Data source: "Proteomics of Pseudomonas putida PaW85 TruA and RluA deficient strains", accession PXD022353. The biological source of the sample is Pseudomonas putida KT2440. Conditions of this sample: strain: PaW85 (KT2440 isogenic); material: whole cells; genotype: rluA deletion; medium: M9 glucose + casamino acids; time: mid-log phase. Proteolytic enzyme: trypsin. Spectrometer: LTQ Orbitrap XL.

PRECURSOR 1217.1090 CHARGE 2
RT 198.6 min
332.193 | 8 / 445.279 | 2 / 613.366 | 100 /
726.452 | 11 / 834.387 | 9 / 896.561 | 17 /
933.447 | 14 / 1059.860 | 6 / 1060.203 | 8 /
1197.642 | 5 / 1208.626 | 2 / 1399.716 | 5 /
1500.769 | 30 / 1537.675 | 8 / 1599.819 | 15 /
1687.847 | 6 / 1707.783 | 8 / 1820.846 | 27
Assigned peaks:
  332.193 y3
  445.279 y4
  613.366 y6
  726.452 y7
  896.561 y9
  1197.642 y11
  1399.716 y13
  1500.769 y14
  1599.819 y15
  834.387 b7
  933.447 b8
  1537.675 b13
  1707.783 b15
  1820.846 b16
Proposed sequence: MKVEC[Carbamidomethyl]SVVTSDWDGIIPALNAK (fairly confident, 90%)
Formula: C106H173N27O34S2
Theoretical neutral mass: 2432.2080 Da
Error: -1.9 ppm
Matched intensity: 92%
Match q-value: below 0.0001
From protein: L-arginine ABC transporter-periplasmic binding subunit (artJ, Q88R52)
Protein's organism: Pseudomonas putida
Measured neutral mass: 2432.203 Da